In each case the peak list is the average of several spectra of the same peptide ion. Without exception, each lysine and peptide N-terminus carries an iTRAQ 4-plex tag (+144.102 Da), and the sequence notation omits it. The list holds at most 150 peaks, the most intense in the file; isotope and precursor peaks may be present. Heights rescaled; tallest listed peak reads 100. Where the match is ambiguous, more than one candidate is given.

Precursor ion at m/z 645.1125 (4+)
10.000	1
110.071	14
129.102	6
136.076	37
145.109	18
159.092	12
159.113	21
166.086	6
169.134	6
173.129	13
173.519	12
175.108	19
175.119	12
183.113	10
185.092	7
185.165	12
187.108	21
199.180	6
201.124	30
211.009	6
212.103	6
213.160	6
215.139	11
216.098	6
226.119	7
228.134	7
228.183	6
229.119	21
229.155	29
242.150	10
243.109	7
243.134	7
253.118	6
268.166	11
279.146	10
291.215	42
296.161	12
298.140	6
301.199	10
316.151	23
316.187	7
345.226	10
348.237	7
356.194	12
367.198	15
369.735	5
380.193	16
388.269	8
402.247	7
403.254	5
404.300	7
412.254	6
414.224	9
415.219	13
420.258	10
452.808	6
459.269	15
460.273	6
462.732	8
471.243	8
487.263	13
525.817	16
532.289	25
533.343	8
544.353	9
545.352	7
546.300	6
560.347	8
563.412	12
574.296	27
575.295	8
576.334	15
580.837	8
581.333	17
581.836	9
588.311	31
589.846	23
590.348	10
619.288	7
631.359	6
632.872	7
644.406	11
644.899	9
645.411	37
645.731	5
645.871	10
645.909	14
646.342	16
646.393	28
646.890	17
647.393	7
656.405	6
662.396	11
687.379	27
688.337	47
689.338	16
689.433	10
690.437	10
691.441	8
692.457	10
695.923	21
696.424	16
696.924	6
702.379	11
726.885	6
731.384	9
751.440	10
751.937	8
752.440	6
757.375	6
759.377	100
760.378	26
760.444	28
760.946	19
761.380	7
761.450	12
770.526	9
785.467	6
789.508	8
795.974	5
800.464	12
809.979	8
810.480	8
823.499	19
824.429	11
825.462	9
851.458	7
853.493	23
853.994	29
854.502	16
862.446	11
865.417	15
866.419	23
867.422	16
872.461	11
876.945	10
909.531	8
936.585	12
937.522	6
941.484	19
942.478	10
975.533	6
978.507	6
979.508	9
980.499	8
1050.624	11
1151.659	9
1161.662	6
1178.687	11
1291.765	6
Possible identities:
1) SINDNAISVEVIQNIMEKK | 99%
Modified residues: only the fixed ones; Monoisotopic mass: 2576.4209 Da; Order taken from the database: S1-I2
Ion assignments: 145.109: cleaved tag, 291.215: y_1, 298.140: internal SVE-H2O, 316.151: internal SVE, 345.226: b_2, 356.194: internal IQN, 412.254: y_4 2+, 415.219: internal SVEV, 459.269: b_3, 460.273: b_3 isotope, 525.817: y_6 2+, 546.300: a_4, 563.412: y_2, 574.296: b_4, 575.295: b_4 isotope, 580.837: y_7-H2O 2+, 581.333: y_7-NH3 2+, 581.836: y_7-NH3 2+ isotope, 589.846: y_7 2+, 590.348: y_7 2+ isotope, 688.337: b_5, 689.338: b_5 isotope, 692.457: y_3, 695.923: y_9 2+, 696.424: y_9 2+ isotope, 696.924: y_9 2+ 2nd isotope, 731.384: a_6, 751.440: y_10-H2O 2+, 751.937: y_10-H2O 2+ isotope, 752.440: y_10-H2O 2+ 2nd isotope, 759.377: b_6, 760.378: b_6 isotope, 760.444: y_10 2+, 760.946: y_10 2+ isotope, 761.380: b_6 2nd isotope, 761.450: y_10 2+ 2nd isotope, 809.979: y_11 2+, 810.480: y_11 2+ isotope, 823.499: y_4, 853.493: y_12 2+, 853.994: y_12 2+ isotope, 854.502: y_12 2+ 2nd isotope, 872.461: b_7, 936.585: y_5, 941.484: b_8-H2O, 942.478: b_8-H2O isotope, 1050.624: y_6, 1161.662: y_7-NH3, 1178.687: y_7, 1291.765: y_8

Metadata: Species of origin: Plasmodium falciparum. For these spectra the fragmentation method was HCD.